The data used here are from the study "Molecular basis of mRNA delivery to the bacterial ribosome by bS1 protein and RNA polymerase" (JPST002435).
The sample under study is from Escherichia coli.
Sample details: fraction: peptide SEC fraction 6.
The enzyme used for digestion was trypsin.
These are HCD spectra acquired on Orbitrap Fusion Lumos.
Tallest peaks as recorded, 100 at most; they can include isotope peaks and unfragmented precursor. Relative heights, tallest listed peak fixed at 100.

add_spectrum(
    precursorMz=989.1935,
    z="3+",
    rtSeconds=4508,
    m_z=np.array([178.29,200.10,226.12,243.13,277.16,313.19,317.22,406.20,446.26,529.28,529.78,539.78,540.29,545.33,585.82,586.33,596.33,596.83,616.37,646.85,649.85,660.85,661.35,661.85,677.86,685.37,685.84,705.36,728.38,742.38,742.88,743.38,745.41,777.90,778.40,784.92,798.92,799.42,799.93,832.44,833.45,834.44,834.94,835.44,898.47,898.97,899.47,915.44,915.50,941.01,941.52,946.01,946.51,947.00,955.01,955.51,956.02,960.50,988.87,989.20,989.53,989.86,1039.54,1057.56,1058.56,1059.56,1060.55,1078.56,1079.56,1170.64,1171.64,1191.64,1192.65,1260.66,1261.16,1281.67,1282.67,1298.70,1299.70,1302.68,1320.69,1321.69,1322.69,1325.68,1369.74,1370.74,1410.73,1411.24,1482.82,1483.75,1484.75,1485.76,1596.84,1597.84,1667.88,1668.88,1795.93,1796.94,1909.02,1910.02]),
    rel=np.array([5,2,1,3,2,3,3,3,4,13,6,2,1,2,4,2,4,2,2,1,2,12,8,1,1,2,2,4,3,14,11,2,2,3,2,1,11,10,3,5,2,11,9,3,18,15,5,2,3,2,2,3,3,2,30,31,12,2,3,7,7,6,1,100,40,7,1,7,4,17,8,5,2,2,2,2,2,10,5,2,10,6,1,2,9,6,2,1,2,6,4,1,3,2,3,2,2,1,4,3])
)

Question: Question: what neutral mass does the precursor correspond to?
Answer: Multiplying (m/z − 1.00728) by 3 gives a neutral mass of 2964.559 Da.

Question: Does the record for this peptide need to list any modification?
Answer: None to report.

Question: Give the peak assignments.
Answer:
ion	m/z
y3	317.22
y4	446.26
y5	545.33
y6	616.37
y7	745.41
y8	832.44
y9	960.50
y10	1057.56
y10^2+	529.28
y11	1170.64
y11^2+	585.82
y12	1298.70
y12^2+	649.85
y13	1369.74
y13^2+	685.37
y14	1482.82
b2	243.13
b6	705.36
b8	915.50
b9	1078.56
b9^2+	539.78
b10	1191.64
b10^2+	596.33
b11	1320.69
b11^2+	660.85
b12	1483.75
b12^2+	742.38
b13	1596.84
b13^2+	798.92
b14	1667.88
b14^2+	834.44
b15	1795.93
b15^2+	898.47
b16	1909.02
b16^2+	955.01
b22^2+	1260.66
y7-NH3	728.38
y10-H2O	1039.54
y12-NH3	1281.67
b11-H2O	1302.68
b16-H2O^2+	946.01
parent^3+	989.20
int(AQ)	200.10
int(PQ)	226.12
int(LY)	277.16
int(LAQ)	313.19
int(YLE)	406.20
y10^2+ 13C	529.78
b9^2+ 13C	540.29
y11^2+ 13C	586.33
b10^2+ 13C	596.83
b11^2+ 13C	661.35
b11^2+ 13C2	661.85
b12^2+ 13C	742.88
b12^2+ 13C2	743.38
b13^2+ 13C	799.42
b13^2+ 13C2	799.93
y8 13C	833.45
b14^2+ 13C	834.94
b14^2+ 13C2	835.44
b15^2+ 13C	898.97
b15^2+ 13C2	899.47
b16-H2O^2+ 13C	946.51
b16-H2O^2+ 13C2	947.00
b16^2+ 13C	955.51
b16^2+ 13C2	956.02
parent^3+ 13C	989.53
parent^3+ 13C2	989.86
y10 13C	1058.56
y10 13C2	1059.56
b9 13C	1079.56
y11 13C	1171.64
b10 13C	1192.65
b22^2+ 13C	1261.16
y12-NH3 13C	1282.67
y12 13C	1299.70
b11 13C	1321.69
b11 13C2	1322.69
y13 13C	1370.74
b12 13C	1484.75
b12 13C2	1485.76
b13 13C	1597.84
b14 13C	1668.88
b15 13C	1796.94
b16 13C	1910.02

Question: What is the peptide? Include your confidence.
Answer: ELPDHLPLYLEYLAQLPQSEAVEGLK [high, 98%]

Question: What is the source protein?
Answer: Nitrate reductase molybdenum cofactor assembly chaperone NarJ (narJ, P0AF27), residues 109 to 134.